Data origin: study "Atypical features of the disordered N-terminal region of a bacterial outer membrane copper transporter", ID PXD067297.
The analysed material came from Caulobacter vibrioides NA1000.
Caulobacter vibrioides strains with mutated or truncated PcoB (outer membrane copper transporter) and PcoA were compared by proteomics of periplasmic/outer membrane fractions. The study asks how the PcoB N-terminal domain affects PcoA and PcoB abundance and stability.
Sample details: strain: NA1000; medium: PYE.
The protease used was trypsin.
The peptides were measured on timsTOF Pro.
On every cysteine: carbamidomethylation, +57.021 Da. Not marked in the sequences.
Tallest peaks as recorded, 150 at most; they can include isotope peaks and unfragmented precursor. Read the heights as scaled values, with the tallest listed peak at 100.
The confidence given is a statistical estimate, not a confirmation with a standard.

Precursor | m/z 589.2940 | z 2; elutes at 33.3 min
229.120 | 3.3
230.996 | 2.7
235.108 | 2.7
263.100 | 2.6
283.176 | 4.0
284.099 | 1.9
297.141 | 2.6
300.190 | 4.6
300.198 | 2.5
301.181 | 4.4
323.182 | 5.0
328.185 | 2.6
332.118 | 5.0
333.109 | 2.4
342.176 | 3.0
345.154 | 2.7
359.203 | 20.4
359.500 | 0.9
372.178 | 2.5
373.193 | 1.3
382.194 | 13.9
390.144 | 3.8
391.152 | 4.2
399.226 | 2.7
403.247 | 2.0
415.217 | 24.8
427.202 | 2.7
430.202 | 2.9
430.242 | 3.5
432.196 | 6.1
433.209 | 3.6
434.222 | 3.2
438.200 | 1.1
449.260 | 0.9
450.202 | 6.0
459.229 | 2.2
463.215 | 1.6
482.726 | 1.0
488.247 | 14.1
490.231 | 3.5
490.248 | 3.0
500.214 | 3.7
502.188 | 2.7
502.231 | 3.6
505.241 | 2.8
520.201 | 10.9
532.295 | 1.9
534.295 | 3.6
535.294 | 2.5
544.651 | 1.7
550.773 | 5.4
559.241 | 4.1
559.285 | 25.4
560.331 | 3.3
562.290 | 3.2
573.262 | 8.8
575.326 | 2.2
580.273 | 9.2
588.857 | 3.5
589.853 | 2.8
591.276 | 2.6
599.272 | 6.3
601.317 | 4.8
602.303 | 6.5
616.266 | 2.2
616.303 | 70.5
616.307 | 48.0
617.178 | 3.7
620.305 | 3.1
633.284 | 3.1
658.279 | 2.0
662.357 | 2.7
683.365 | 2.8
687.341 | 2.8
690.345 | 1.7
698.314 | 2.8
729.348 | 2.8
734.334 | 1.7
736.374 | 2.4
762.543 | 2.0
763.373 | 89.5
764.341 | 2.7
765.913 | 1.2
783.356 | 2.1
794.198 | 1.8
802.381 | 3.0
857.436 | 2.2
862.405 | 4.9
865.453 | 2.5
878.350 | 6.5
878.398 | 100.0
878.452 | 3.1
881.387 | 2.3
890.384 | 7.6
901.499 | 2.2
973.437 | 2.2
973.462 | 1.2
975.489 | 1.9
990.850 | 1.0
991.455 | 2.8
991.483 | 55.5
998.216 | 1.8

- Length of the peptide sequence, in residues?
  Residue count: 11.

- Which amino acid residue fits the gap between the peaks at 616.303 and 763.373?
  The difference is 147.070, which corresponds to phenylalanine (F), residue mass 147.068.

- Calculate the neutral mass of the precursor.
  1176.573 Da, found by subtracting 1.00728 from the m/z and multiplying the difference by 2.

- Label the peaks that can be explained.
  - 229.120: LD internal
- 300.190: b3
- 328.185: VLD internal
- 342.176: y3-NH3
- 359.203: y3
- 382.194: y7++
- 415.217: b4
- 433.209: LDFG internal
- 488.247: y4
- 534.295: a5
- 535.294: a5 iso1
- 559.285: y5
- 562.290: b5
- 599.272: y6-NH3
- 616.303: y6
- 690.345: b7
- 763.373: y7
- 878.398: y8
- 973.462: y9-H2O
- 991.483: y9

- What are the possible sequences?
  SVLDFGAEPSR [firm]

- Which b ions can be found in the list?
  b3, b4, b5 and b7.

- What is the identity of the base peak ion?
  m/z 878.398 is labelled y8, which refers to the last 8 residues (DFGAEPSR), charge 1+.

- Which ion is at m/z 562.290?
  That's b5 at m/z 562.290, in other words the first 5 residues (SVLDF), charge 1+.

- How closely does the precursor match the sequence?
  Theoretical m/z 589.2960; mass error -3.4 ppm.